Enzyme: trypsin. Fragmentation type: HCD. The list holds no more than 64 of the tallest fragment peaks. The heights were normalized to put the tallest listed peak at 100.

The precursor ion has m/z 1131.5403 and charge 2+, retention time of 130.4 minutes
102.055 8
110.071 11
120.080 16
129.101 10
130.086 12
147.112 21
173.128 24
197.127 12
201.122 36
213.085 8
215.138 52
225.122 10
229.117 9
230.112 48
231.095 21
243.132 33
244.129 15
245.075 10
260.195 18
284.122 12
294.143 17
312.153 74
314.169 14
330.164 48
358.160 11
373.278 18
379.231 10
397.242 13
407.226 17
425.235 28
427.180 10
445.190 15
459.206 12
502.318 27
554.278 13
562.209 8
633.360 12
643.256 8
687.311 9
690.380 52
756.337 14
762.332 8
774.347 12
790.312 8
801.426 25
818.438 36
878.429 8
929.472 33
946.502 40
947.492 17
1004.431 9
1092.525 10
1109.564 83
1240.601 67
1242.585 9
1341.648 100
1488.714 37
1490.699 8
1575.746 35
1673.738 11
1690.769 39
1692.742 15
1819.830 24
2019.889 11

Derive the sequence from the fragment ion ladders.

The precursor's neutral mass is 2261.066 Da, given m/z 1131.5403 and charge 2+.

y-ion ladder, read starting at the C-terminus, from H2O plus a proton (19.018):
y1 147.112: +128.094 = K
y2 260.195: +113.083 = L/I
y3 373.278: +113.083 = L/I
y4 502.318: +129.040 = E
y5 633.360: +131.042 = M
y6 690.380: +57.020 = G
y7 818.438: +128.058 = Q
y8 946.502: +128.064 = Q
y9 1109.564: +163.062 = Y
y10 1240.601: +131.037 = M
y11 1341.648: +101.047 = T
y12 1488.714: +147.066 = F
y13 1575.746: +87.032 = S
y14 1690.769: +115.023 = D
y15 1819.830: +129.061 = E
Last y ion to MH+: 442.24 = a gap (residues unknown)

The b series is read from the N-terminus and starts from a proton (1.007):
b2 243.132: +242.125 = possibly E + L/I, or K + N (order not shown)
b3 330.164: +87.032 = S
b? 687.311: +357.147 = a gap (residues unknown)
b? 774.347: +87.036 = S

From b 330.164, y 1819.830 and the neutral mass: 113.09 = L/I

Reading, N- to C-terminus: {242.125}SLEDSFTMYQQGMELLK (unresolved stretches are given as masses). Each L may be isoleucine.

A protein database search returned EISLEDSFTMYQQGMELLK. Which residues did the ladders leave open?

The gap of 242.125 is EI, calculated 242.127.
Whole peptide: calculated 2261.060 Da, measured 2261.066.

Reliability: 99%
Peak labels: 1341.648 [y11]; 1109.564 [y9]; 312.153 [b3-18]; 1240.601 [y10]; 215.138 [a2]; 690.380 [y6]; 330.164 [b3]; 946.502 [y8]; 1690.769 [y14]; 1488.714 [y12]; 818.438 [y7]; 201.122 [int(IS)]; 1575.746 [y13]; 243.132 [b2]; 929.472 [y8-17]; 425.235 [b4-18]; 502.318 [y4]; 1819.830 [y15]; 173.128 [int(IS-28)]; 147.112 [y1]; 260.195 [y2]; 373.278 [y3]; 120.080 [immonium F]; 445.190 [int(SLED)]; 756.337 [b7-18]; 554.278 [b5-18]; 774.347 [b7]; 633.360 [y5]; 130.086 [y1-17]; 358.160 [int(LED)]; 1673.738 [y14-17]; 225.122 [b2-18]; 129.101 [y1-18]; 245.075 [int(ED)]; 1092.525 [y9-17]; 687.311 [b6]; 102.055 [a1]